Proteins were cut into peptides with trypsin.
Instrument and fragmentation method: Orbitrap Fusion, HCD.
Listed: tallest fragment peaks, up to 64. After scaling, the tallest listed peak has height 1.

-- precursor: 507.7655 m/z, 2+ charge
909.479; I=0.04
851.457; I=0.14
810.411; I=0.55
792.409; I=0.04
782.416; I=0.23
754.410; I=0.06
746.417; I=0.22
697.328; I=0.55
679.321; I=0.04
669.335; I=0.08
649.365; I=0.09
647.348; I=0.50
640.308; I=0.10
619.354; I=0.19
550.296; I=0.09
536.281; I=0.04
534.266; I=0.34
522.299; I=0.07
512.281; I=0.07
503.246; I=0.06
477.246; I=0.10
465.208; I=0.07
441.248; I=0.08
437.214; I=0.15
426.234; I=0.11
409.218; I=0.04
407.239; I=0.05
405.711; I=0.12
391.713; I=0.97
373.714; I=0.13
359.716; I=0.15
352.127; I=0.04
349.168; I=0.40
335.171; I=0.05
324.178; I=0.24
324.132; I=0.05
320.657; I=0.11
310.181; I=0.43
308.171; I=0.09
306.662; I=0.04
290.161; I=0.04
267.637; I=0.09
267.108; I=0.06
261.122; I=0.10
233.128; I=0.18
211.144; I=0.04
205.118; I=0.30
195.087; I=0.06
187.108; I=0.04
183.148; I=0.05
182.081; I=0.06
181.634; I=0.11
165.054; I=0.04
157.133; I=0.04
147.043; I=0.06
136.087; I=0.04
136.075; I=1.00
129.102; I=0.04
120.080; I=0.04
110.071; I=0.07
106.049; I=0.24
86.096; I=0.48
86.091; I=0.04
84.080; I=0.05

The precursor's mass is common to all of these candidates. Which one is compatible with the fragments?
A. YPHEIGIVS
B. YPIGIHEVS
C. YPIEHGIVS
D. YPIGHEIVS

Answer: C (YPIEHGIVS). Counting the matched b and y ions gives 13 for A, 9 for B, 15 for C and 11 for D.

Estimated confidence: 0.99
Fragment ions: 86.096 -> Imm-L/I; 106.049 -> y1; 110.071 -> Imm-H; 136.075 -> Imm-Y; 183.148 -> int PI-CO; 187.108 -> y2-H2O; 195.087 -> int HG; 205.118 -> y2; 211.144 -> int PI; 233.128 -> a2; 261.122 -> b2; 267.108 -> int EH; 308.171 -> int HGI; 320.657 -> b5++; 324.132 -> int EHG; 349.168 -> b6++; 405.711 -> b7++; 407.239 -> int HGIV; 426.234 -> y8++; 437.214 -> int IEHG; 477.246 -> int PIEH; 503.246 -> b4; 512.281 -> y5; 534.266 -> int PIEHG; 640.308 -> b5; 647.348 -> int PIEHGI; 669.335 -> a6; 679.321 -> b6-H2O; 697.328 -> b6; 754.410 -> y7; 782.416 -> a7; 810.411 -> b7; 851.457 -> y8; 909.479 -> b8